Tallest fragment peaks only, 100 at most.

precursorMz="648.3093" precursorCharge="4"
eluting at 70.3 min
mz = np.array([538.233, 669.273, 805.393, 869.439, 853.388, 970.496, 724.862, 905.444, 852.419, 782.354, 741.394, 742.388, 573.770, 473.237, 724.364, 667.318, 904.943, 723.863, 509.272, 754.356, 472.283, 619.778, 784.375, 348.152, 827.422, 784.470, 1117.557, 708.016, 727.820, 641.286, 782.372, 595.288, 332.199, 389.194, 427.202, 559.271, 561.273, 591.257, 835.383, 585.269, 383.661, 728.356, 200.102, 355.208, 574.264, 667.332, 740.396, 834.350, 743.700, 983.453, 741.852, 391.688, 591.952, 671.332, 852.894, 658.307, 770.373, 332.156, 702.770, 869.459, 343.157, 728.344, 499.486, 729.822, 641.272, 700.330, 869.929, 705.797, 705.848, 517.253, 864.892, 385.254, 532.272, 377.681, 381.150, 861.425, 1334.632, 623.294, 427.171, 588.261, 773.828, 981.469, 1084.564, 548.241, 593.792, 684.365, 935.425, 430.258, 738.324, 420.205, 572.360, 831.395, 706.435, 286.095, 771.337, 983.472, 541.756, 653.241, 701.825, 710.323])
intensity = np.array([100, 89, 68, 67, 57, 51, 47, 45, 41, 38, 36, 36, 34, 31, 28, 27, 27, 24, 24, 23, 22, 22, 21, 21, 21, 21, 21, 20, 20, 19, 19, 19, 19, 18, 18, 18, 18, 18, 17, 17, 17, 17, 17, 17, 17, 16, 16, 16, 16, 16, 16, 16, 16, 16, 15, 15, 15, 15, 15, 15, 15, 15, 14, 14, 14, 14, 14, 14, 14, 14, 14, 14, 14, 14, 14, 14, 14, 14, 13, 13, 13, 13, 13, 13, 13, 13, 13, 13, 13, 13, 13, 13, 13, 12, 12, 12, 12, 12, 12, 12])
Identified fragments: y3 355.21; b7^2 391.69; b8^2 427.20; b5 538.23; y11-H2O^2 593.79; y12-H2O^2 658.31; y12^2 667.32; y6-NH3 667.33; b6 669.27; y6 684.37; y13^2 723.86; y7-NH3 724.36; b13-H2O^2 728.34; y7 741.39; b7 782.35; y14^2 805.39; b8-H2O 835.38; y8-NH3 852.42; b15-NH3^2 852.89; b8 853.39; y8 869.44; y16^2 904.94; y16^2 M+1 905.44; y9 970.50; b9 981.47; y10 1117.56
Top hit: SHQGQMLAQYIESFTQGSIEAHK
Confidence: 0.99
Modifications: none; Molecular formula: C112H172N32O37S; Precursor mass error: -7.7 ppm; Intensity explained: 42%; Cleavages seen: 13 of 22; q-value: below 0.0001; From protein: Dipeptidyl peptidase 3 (DPP3, Q9NY33); Position in protein: 272-294; Protein's organism: Homo sapiens; Measured neutral mass: 2589.208 Da; Cleavage: one end was not made by the enzyme

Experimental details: The sample was obtained from Homo sapiens. Recorded for this sample: material: esophagogastric junction tissue. Peptides were produced with trypsin as the protease. The measurements were made on autoflex.